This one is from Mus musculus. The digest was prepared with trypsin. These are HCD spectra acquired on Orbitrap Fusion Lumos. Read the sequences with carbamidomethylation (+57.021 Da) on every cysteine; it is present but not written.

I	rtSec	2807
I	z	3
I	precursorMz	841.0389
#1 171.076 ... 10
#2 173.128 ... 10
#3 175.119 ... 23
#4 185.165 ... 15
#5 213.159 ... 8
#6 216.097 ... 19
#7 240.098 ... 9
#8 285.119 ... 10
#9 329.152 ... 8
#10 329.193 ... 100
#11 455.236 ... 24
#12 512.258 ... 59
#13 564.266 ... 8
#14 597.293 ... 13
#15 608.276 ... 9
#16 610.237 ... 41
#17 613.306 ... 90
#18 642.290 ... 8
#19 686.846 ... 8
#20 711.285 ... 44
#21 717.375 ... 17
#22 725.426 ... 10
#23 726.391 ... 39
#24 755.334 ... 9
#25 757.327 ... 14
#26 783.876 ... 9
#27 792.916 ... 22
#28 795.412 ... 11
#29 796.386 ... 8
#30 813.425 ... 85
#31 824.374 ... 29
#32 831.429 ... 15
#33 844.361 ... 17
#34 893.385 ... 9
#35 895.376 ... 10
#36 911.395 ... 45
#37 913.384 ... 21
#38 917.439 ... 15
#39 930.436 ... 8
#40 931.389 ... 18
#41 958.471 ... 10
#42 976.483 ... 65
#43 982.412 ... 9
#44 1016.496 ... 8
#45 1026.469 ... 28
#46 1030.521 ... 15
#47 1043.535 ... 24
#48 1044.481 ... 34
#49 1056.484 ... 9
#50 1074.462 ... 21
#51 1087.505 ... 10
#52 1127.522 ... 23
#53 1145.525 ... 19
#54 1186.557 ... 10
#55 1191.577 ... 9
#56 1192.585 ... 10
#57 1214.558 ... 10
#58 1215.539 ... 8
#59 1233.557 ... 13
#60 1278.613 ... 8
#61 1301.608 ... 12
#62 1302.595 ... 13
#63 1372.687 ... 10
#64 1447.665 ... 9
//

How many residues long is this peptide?
Number of residues: 24.

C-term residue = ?
The residue is arginine (R).

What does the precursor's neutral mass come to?
2520.095 Da, i.e. (m/z − 1.00728) × 3.

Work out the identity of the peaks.
175.119 (y1+) | 329.193 (y3+) | 610.237 (y6+) | 711.285 (y7+) | 824.374 (y8+) | 911.395 (y9+) | 1074.462 (y10+) | 597.293 (b6+) | 757.327 (b7+) | 844.361 (b8+) | 931.389 (b9+) | 1044.481 (b10+) | 1145.525 (b11+) | 1447.665 (b14+) | 455.236 (y5-H3PO4+) | 512.258 (y6-H3PO4+) | 613.306 (y7-H3PO4+) | 726.391 (y8-H3PO4+) | 813.425 (y9-H3PO4+) | 893.385 (y9-H2O+) | 976.483 (y10-H3PO4+) | 1191.577 (y12-H3PO4+) | 1278.613 (y13-H3PO4+) | 913.384 (b9-H2O+) | 1026.469 (b10-H2O+) | 1127.522 (b11-H2O+) | 564.266 (b11-H2O++) | 1214.558 (b12-H2O+) | 216.097 (int SQ) | 1192.585 (y12-H3PO4+ isotope)

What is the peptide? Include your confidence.
GTLTSHCSSLTSSQYSLTGGS(+79.97)PGR
Reliability: high, 99%

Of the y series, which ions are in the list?
y1, y3, y6, y7, y8, y9 and y10.

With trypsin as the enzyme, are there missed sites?
No.